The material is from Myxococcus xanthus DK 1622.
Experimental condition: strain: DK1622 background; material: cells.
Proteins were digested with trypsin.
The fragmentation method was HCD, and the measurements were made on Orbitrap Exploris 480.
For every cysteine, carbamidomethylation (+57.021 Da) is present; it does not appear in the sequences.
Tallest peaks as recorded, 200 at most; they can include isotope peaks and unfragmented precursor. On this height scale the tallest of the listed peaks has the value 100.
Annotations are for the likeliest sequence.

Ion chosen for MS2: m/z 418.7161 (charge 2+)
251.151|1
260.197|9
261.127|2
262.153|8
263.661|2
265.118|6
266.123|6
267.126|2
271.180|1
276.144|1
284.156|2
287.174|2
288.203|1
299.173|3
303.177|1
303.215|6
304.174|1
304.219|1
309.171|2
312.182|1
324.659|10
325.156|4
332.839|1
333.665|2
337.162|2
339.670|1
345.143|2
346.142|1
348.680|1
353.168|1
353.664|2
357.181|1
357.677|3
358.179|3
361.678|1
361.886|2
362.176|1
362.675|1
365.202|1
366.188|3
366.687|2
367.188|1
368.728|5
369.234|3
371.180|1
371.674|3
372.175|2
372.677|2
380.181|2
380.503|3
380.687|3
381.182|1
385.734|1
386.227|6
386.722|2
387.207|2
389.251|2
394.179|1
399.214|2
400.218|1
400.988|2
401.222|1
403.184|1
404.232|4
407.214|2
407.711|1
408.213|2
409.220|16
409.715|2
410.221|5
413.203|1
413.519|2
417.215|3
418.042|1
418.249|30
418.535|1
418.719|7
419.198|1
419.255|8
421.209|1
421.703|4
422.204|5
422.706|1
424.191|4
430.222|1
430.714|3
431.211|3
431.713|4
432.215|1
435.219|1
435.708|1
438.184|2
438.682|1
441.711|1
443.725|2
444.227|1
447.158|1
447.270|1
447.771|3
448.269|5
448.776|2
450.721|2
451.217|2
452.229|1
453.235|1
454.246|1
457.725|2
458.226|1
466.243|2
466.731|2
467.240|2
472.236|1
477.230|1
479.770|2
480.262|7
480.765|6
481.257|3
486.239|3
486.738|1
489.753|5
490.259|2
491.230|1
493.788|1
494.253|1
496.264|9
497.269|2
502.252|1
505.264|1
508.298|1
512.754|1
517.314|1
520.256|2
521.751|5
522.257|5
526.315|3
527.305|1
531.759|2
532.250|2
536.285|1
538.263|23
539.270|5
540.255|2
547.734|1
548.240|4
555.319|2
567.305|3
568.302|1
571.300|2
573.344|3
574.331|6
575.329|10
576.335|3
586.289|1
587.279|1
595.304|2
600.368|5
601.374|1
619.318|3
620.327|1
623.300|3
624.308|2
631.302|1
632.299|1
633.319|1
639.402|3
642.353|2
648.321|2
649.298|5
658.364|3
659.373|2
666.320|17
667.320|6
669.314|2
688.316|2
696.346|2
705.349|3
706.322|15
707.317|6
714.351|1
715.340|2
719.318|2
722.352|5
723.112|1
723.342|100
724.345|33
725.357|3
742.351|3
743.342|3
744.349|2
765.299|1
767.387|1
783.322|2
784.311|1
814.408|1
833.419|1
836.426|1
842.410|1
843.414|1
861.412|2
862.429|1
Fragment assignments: 262.153 -> y2; 271.180 -> a3; 299.173 -> b3; 324.659 -> y5-H2O^2; 325.156 -> y5-NH3^2; 333.665 -> y5^2; 353.168 -> y6-H2O^2; 353.664 -> y6-NH3^2; 362.176 -> y6^2; 409.220 -> y3; 409.715 -> prec-H2O^2; 410.221 -> y3 iso1; 418.719 -> prec^2; 520.256 -> y4-H2O; 538.263 -> y4; 539.270 -> y4 iso1; 649.298 -> y5-NH3; 666.320 -> y5; 667.320 -> y5 iso1; 706.322 -> y6-NH3; 723.342 -> y6; 724.345 -> y6 iso1; 836.426 -> prec
Best match: IGQEFSR
Conf.: very strong, 99%
Modifications: none
Formula: C36H57N11O12
Theoretical neutral mass: 835.4188 Da
Error: -1.4 ppm
Matched intensity: 38%
Backbone bonds with an ion: 5 of 6
Observed mass: 835.418 Da
Order taken from the database: S6-R7